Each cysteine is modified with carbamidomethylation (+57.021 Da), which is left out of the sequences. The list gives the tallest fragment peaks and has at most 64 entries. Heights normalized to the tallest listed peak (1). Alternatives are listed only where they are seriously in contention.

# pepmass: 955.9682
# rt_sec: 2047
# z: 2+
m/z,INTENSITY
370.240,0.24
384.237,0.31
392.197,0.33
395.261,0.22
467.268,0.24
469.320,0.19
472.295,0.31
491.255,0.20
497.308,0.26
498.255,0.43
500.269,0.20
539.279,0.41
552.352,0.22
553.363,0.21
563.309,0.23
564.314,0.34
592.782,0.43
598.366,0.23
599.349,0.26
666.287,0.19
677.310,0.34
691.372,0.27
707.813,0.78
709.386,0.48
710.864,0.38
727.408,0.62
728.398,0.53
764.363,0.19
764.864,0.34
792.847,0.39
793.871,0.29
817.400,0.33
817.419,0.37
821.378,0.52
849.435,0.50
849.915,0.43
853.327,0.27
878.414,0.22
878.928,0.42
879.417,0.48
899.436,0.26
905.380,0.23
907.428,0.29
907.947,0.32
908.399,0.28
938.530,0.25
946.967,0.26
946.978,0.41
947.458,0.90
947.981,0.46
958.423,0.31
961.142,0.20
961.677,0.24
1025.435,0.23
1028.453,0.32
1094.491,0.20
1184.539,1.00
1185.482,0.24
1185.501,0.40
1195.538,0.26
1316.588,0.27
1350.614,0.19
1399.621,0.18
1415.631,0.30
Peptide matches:
1. VGGIGITEPEHGSDAVNMK (confidence 0.99)
Molecular formula: C80H131N23O29S | Monoisotopic mass: 1909.9204 Da | Mass error: +0.8 ppm | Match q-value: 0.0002 | From protein: Crotonobetainyl-CoA reductase (NEF87_001191, A0ABY6HN16)
What each peak is: 392.197 y3; 491.255 y4; 764.363 y7; 821.378 y8; 958.423 y9; 1184.539 y11; 592.782 y11(2+); 707.813 y13(2+); 497.308 b6; 598.366 b7; 727.408 b8; 817.400 b17(2+); 709.386 b8-18; 946.967 parent-18(2+); 947.458 parent-17(2+)

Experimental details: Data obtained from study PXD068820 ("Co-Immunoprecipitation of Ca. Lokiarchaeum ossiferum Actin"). The biological material was derived from Candidatus Lokiarchaeum ossiferum. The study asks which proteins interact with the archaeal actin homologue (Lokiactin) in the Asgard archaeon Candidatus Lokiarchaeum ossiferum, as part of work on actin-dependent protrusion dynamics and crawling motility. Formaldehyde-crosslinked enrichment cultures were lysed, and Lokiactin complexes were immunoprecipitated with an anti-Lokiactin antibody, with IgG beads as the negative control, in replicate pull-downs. Sample conditions: material: formaldehyde-crosslinked cell lysate; treatment: IgG beads (control); extract: immunoprecipitation, on-bead digest. Proteolysis was carried out with trypsin. Instrument of acquisition: timsTOF HT.